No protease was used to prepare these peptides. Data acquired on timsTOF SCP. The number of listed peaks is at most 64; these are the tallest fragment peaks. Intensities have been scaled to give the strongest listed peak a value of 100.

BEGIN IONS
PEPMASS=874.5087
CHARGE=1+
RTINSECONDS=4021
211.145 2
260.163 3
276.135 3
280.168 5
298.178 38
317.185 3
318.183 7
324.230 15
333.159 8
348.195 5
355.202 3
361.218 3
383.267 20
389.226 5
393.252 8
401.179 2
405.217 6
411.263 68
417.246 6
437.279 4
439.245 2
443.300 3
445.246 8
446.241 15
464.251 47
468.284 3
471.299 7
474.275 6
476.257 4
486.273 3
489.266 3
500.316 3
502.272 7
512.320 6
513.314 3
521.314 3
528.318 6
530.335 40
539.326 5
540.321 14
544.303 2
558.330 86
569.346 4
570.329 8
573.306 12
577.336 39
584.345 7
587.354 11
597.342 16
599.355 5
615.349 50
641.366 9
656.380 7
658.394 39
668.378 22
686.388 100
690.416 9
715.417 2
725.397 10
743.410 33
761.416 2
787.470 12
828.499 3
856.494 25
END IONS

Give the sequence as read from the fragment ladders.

The 1+ precursor ion, m/z 874.5087, has neutral mass 873.501 Da.

y series | from C-terminus | start H2O + H+ (19.018):
y? 260.163: +241.145 = tentatively L/I + Q, order unknown
y? 317.185: +57.022 = G
y? 464.251: +147.066 = F
y? 577.336: +113.085 = L/I
y? 690.416: +113.080 = L/I
y? 787.470: +97.054 = P
Subtract the last y ion from the whole peptide (MH+): 87.04 = S

b series, read from the N-terminus, beginning at a proton (1.007):
b? 298.178: +297.171 = unidentified residues
b? 411.263: +113.085 = L/I
b? 558.330: +147.067 = F
b? 615.349: +57.019 = G
b? 686.388: +71.039 = A
b? 743.410: +57.022 = G
From: last b ion; to: whole peptide (MH+ - H2O); difference: 113.09 = L/I

Result: SPLLFGAGL, 873.496 Da (calculated). The mass differences alone cannot distinguish L from I.

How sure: 0.99
Peak labels: 211.145 is int PL, 260.163 is y3, 276.135 is int FGA, 298.178 is b3, 317.185 is y4, 318.183 is int LFG, 324.230 is int PLL, 333.159 is int FGAG, 383.267 is a4, 393.252 is b4-H2O, 411.263 is b4, 464.251 is y5, 471.299 is int PLLF, 528.318 is int PLLFG, 530.335 is a5, 540.321 is b5-H2O, 558.330 is b5, 577.336 is y6, 587.354 is a6, 597.342 is b6-H2O, 599.355 is int PLLFGA, 615.349 is b6, 658.394 is a7, 668.378 is b7-H2O, 686.388 is b7, 690.416 is y7, 715.417 is a8, 725.397 is b8-H2O, 743.410 is b8, 787.470 is y8, 856.494 is precursor-H2O